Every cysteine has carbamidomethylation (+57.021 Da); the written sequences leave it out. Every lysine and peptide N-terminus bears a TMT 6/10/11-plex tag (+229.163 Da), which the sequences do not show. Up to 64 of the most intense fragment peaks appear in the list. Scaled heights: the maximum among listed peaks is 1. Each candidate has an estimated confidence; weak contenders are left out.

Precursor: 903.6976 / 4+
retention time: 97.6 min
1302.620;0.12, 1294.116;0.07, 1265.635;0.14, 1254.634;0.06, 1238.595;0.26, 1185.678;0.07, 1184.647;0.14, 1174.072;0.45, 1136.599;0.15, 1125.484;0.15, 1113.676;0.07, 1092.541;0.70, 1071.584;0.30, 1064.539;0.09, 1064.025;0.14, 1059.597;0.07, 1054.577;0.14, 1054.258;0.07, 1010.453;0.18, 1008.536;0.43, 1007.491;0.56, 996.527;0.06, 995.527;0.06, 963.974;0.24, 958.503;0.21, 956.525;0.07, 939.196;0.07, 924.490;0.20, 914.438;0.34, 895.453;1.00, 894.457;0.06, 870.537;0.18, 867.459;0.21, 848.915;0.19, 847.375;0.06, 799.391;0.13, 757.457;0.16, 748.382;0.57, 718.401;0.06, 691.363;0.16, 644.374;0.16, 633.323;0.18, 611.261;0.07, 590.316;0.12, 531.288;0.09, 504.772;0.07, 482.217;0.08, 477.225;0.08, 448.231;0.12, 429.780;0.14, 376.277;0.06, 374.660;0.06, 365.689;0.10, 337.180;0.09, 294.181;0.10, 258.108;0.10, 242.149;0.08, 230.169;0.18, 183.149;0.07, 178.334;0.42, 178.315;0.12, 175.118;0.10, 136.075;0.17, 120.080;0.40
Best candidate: SCLTGFLQEYGLSVMVKDDYVHEFCR
Confidence: very strong
Chemical formula: C155[13C]8H249N37[15N]2O47S3
Calculated monoisotopic mass: 3610.7664 Da
Mass error: -1.4 ppm
Matched intensity: 67%
Bond coverage: 22 of 25
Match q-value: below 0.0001
Protein: NEDD8-activating enzyme E1 regulatory subunit (NAE1, Q13564)
Residues: 459-484
Peak identities:
* 120.080 = F immonium
* 136.075 = Y immonium
* 175.118 = y1
* 230.169 = intact tag
* 242.149 = int LQ
* 258.108 = int QE
* 374.660 = y5²⁺
* 477.225 = b2
* 482.217 = y3
* 590.316 = b3
* 611.261 = y4
* 691.363 = b4
* 748.382 = b5
* 799.391 = y10²⁺
* 847.375 = y6
* 848.915 = y11²⁺
* 867.459 = a6
* 895.453 = b6
* 914.438 = y12²⁺
* 963.974 = y13²⁺
* 1007.491 = y14²⁺
* 1008.536 = b7
* 1010.453 = y7
* 1064.025 = y15²⁺
* 1092.541 = y16²⁺
* 1125.484 = y8
* 1136.599 = b8
* 1174.072 = y17²⁺
* 1238.595 = y18²⁺
* 1265.635 = b9
* 1294.116 = y19-NH3²⁺
* 1302.620 = y19²⁺

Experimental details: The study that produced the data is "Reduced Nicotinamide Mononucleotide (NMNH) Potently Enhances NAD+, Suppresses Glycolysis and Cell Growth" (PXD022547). The biological material was derived from Homo sapiens. Sample details: material: cultured cells. Digestion was done with trypsin. Which instrument and fragmentation? Orbitrap Fusion Lumos and HCD.